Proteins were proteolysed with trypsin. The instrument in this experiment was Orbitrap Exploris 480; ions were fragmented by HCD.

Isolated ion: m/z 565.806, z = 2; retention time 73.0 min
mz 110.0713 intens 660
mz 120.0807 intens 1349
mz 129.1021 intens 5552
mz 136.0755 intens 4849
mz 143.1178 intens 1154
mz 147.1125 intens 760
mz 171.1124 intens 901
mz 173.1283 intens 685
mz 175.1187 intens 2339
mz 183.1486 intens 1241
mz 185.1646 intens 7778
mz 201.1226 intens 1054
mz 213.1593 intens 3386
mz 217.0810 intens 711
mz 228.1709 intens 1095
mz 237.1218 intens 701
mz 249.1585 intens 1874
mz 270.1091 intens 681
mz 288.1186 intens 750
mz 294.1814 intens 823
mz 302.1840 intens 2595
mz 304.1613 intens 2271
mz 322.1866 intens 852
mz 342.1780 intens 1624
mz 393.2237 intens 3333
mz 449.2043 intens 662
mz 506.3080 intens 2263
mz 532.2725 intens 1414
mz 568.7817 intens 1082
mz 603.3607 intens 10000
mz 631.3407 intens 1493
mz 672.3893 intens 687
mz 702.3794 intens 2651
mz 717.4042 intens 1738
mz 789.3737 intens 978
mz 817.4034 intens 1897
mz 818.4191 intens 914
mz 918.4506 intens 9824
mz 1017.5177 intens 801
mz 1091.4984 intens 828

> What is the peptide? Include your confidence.
1. LVTDAVLDER 99%

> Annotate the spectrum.
m/z 175.1187: y1
m/z 185.1646: a2
m/z 213.1593: b2
m/z 270.1091: int(TDA-H2O)
m/z 288.1186: int(TDA)
m/z 304.1613: y2
m/z 532.2725: y4
m/z 631.3407: y5
m/z 702.3794: y6
m/z 817.4034: y7
m/z 918.4506: y8
m/z 1017.5177: y9
Further peaks fit a co-eluting peptide: VKYEGPDSTNPLAFR/3 at m/z 565.29, with b2 228.1709, y2 322.1866, y3 393.2237, y4 506.3080, y5 603.3607, y6 717.4042, b7 789.3737, b10 1091.4984